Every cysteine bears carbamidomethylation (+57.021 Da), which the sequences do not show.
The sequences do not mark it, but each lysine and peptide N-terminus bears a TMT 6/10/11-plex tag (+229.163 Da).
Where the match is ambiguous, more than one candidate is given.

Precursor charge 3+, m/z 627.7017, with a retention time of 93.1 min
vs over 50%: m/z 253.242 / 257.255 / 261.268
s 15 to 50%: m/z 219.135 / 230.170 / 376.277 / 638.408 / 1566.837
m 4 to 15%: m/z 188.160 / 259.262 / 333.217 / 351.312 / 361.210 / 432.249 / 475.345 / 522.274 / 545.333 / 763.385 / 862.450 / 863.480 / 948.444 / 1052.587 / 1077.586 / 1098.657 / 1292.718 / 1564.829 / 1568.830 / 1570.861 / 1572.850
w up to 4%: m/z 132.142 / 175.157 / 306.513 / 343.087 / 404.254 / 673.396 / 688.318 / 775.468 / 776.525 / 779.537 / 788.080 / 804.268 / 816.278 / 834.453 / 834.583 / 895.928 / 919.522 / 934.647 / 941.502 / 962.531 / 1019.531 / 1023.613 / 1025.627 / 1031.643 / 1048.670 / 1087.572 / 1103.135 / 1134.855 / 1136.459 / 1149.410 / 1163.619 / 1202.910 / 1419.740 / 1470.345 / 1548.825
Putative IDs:
1. MALQCDVTKK	probable, 90%
Modifications: only the fixed ones
Share of listed intensity explained: 20%
Stretches of unproven order: T8-K9
Matched peaks: 230.170 (whole tag), 376.277 (y1), 432.249 (b2), 948.444 (b6), 545.333 (b3), 361.210 (b1), 333.217 (a1), 834.583 (y3), 1048.670 (y5), 1031.643 (y5-NH3), 404.254 (a2), 673.396 (b4)

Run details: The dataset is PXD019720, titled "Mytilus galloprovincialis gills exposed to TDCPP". The sample was taken from Mytilus galloprovincialis. Conditions of this sample: run type: fraction series; material: gills; mixed conditions: control, solvent control (acetone) and TDCPP 10 µg/L at 7 and 28 days; extract: high pH reversed-phase peptide fraction; fraction: fraction 7. Peptides were generated by digestion with trypsin. Instrument of acquisition: LTQ Orbitrap Elite.